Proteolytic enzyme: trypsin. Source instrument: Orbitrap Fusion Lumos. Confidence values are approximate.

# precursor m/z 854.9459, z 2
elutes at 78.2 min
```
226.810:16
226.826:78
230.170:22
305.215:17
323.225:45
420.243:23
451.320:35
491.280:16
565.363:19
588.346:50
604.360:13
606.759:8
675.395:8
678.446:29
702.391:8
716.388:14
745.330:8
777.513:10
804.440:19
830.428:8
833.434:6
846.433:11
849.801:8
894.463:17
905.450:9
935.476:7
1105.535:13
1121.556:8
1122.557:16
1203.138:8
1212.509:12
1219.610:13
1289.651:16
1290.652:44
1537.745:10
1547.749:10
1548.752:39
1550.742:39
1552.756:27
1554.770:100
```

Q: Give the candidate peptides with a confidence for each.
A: (+304.21)-DALAEMADITAAGR
How sure: almost certain

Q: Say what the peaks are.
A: [(588.35, "y6"), (905.45, "y9"), (1105.54, "y11"), (1289.65, "y13"), (420.24, "b1"), (491.28, "b2"), (604.36, "b3"), (675.40, "b4"), (804.44, "b5"), (935.48, "b6"), (1121.56, "b8"), (846.43, "prec-NH3++"), (305.22, "cleaved tag")]

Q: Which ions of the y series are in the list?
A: y6, y9, y11 and y13.

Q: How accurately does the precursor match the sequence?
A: m/z calculated: 854.9466. Resulting error: -0.8 ppm.